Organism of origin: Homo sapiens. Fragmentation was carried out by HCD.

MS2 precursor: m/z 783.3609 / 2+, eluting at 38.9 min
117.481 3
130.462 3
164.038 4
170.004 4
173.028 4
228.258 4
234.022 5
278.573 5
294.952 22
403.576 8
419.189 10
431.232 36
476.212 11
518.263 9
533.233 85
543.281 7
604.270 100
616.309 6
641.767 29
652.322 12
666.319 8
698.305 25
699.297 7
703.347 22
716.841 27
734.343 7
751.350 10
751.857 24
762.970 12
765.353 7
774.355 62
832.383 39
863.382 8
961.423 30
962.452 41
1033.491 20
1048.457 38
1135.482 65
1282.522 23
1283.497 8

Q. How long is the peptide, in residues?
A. Residue count: 15.

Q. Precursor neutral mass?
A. Neutral mass = 2 × (m/z − 1.00728) = 1564.707 Da.

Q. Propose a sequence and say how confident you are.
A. LGIM[Oxidation]SSEEVAGGRED
How sure: 99%

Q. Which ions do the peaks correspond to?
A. 419.189: y3, 431.232: b4, 476.212: y4, 518.263: b5, 533.233: y5, 604.270: y6, 641.767: y12^2, 652.322: b13^2, 698.305: y13^2, 703.347: y7, 716.841: b14^2, 734.343: b7, 774.355: prec-18^2, 832.383: y8, 863.382: b8, 961.423: y9, 962.452: b9, 1033.491: b10, 1048.457: y10, 1135.482: y11, 1282.522: y12

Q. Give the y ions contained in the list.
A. y3, y4, y5, y6, y7, y8, y9, y10, y11, y12 and y13.

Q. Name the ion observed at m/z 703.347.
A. That's y7 at m/z 703.347, in other words the last 7 residues (VAGGRED), charge 1+.

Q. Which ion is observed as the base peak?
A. The annotation at m/z 604.270 is y6, which stands for the last 6 residues (AGGRED), charge 1+.